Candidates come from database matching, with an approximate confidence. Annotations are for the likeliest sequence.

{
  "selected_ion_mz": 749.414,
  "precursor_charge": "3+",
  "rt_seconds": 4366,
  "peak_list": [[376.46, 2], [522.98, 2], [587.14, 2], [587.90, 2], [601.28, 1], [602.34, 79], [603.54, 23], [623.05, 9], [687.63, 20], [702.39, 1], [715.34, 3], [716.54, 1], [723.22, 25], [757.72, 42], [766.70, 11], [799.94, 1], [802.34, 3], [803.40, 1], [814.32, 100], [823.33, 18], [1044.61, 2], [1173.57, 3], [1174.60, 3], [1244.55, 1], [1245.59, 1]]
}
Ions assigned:
b13-H2O++: 814.32
y3: 602.34
b12-H2O++: 757.72
b11++: 723.22
b10++: 687.63
b13++: 823.33
b12++: 766.70
b9++: 623.05
y4: 715.34
b8: 1173.57
y5: 802.34
b8 iso1: 1174.60
b9: 1244.55
y4 iso1: 716.54
y5 iso1: 803.40
b9 iso1: 1245.59
b4: 702.39
Interpretation: [TMT6plex]-PYVLNDLEAEASLPEK[TMT6plex] - 99%
Share of listed intensity explained: 90% | Cleavages seen: 7 of 15 | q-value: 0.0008 | Source protein: Nucleolar protein 16 (NOP16, Q9Y3C1) | Position in protein: 91-106

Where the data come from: The sample under study is from Homo sapiens. Experimental condition: material: nuclear lysate; extract: streptavidin enrichment of biotin-tagged chromatin proteins. The proteins underwent trypsin digestion. Data were collected with CID fragmentation on LTQ Orbitrap. Fragment tolerance: 0.5 m/z.